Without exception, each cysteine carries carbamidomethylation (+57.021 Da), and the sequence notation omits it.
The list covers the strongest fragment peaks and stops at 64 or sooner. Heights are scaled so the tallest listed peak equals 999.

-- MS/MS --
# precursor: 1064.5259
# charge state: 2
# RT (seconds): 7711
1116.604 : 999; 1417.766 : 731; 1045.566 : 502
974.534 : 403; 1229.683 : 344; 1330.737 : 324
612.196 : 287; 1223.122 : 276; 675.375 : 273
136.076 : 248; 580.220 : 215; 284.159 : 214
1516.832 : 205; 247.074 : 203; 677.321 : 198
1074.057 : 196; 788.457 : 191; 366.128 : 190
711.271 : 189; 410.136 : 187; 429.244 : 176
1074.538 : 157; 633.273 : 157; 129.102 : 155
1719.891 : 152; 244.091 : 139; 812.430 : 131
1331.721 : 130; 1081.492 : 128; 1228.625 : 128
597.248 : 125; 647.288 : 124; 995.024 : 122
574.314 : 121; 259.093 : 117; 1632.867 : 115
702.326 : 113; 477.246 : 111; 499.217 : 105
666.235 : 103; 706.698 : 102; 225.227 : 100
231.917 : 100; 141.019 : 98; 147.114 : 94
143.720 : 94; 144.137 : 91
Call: MDYSDVSTIAAWITEQGLK, likely or M[Oxidation]DFSDVSTIAAWITEQGLK, long shot
More than one sequence is compatible with the scan.
Peak labels for the leading candidate:
- 147.114: y1
- 574.314: y5
- 675.375: y6
- 788.457: y7
- 974.534: y8
- 1045.566: y9
- 1116.604: y10
- 1229.683: y11
- 1330.737: y12
- 1417.766: y13
- 1516.832: y14
- 247.074: b2
- 410.136: b3
- 612.196: b5
- 711.271: b6
- 129.102: y1-H2O
- 366.128: internal DYS
- 136.076: imm. Y

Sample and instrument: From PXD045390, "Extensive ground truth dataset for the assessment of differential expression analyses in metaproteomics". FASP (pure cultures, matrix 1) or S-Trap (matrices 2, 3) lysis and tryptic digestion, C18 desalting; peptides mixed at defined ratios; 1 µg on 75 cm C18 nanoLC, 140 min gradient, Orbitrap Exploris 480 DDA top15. The protein sample was treated with trypsin for digestion. The mass spectrometer used was Orbitrap Exploris 480, with HCD as the fragmentation method.